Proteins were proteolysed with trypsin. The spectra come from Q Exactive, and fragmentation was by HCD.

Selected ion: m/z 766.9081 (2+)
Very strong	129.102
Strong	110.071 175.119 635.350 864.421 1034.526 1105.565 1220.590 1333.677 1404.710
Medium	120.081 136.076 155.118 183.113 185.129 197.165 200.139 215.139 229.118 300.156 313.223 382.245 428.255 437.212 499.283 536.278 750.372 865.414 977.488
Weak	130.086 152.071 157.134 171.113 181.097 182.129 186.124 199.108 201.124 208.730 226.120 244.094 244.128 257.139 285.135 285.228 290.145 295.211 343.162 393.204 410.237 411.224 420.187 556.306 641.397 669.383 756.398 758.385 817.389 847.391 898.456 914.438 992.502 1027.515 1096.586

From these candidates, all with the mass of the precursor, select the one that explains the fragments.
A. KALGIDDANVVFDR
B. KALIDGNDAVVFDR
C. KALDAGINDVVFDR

Answer: C, KALDAGINDVVFDR. A count of matched b and y ions gives 12 for A, 12 for B and 21 for C.

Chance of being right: 0.99
Peak annotations: F immonium 120.081, internal-AL-CO 157.134, internal-GI 171.113, y1 175.119, b2-H2O 182.129, b2-NH3 183.113, internal-AL 185.129, b2 200.139, internal-LD-CO 201.124, internal-LD 229.118, internal-DAG 244.094, a3 285.228, y2 290.145, b3-H2O 295.211, internal-ALD 300.156, b3 313.223, internal-IND 343.162, b4-H2O 410.237, b4-NH3 411.224, y3-NH3 420.187, b4 428.255, y3 437.212, b5 499.283, y4 536.278, b6 556.306, y5 635.350, a7 641.397, b7 669.383, y6 750.372, prec-NH3(2+) 758.385, y7-NH3 847.391, y7 864.421, b9 898.456, y8 977.488, y9 1034.526, b11 1096.586, y10 1105.565, y11 1220.590, y12 1333.677, y13 1404.710